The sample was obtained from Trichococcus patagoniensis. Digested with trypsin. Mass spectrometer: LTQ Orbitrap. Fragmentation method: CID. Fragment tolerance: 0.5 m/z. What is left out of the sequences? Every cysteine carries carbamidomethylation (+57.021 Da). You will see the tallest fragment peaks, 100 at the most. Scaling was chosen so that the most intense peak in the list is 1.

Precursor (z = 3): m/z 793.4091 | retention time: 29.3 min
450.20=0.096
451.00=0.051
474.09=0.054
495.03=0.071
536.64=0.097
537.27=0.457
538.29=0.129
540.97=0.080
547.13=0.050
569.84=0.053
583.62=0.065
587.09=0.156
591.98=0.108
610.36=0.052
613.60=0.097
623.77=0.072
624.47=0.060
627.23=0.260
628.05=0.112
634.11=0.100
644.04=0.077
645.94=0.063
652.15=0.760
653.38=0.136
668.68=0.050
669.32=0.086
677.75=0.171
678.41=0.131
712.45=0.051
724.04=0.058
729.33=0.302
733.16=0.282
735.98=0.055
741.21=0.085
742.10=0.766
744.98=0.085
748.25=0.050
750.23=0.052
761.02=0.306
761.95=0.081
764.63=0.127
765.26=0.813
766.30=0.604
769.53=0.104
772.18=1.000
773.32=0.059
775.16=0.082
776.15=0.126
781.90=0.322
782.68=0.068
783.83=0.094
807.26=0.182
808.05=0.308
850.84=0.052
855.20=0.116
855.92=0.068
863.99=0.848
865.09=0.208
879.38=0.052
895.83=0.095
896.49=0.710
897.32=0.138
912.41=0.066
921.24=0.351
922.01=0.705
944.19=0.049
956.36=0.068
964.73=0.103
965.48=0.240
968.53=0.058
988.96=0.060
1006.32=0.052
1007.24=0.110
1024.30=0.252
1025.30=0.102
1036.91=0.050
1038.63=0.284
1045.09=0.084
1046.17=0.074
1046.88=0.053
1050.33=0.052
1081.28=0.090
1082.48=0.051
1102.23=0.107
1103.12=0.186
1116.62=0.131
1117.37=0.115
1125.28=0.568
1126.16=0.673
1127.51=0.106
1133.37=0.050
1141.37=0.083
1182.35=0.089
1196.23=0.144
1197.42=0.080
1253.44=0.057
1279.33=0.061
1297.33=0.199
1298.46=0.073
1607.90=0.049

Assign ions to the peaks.
450.20 y3 | 474.09 b4 | 537.27 y4 | 538.29 y4+i | 587.09 b5 | 591.98 b11^2 | 627.23 b12^2 or b6-NH3 | 634.11 y5-H2O | 652.15 y5 | 677.75 b13^2 | 742.10 b14^2 | 748.25 y6-NH3 | 765.26 y6 | 772.18 b7 | 773.32 b7+i | 807.26 b15^2 | 863.99 b16^2 | 896.49 y16^2 or y7 | 921.24 b17^2 | 965.48 b18^2 | 968.53 b9 | 1006.32 y8-H2O | 1007.24 y8-NH3 | 1024.30 y8 | 1025.30 y8+i | 1038.63 b19^2 | 1102.23 b20^2 | 1116.62 y20-H2O^2 | 1125.28 y9 | 1182.35 b11 | 1196.23 y10 | 1197.42 y10+i | 1253.44 b12 | 1297.33 y11 | 1298.46 y11+i

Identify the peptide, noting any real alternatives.
* KCNALGKPVITATQMLDSM(+15.99)QR [99%]

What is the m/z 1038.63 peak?
The ion b19^2 gives the peak at m/z 1038.63; it corresponds to the first 19 residues (KCNALGKPVITATQMLDSM), charge 2+.

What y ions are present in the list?
y3, y4, y5, y6, y8, y9, y10 and y11.

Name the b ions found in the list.
b4, b5, b7, b9, b11, b12, b13, b14, b15, b16, b17, b18, b19 and b20.

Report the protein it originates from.
Pyruvate kinase (C8U37_10753, A0A2T5ILI6), residues 266 to 286.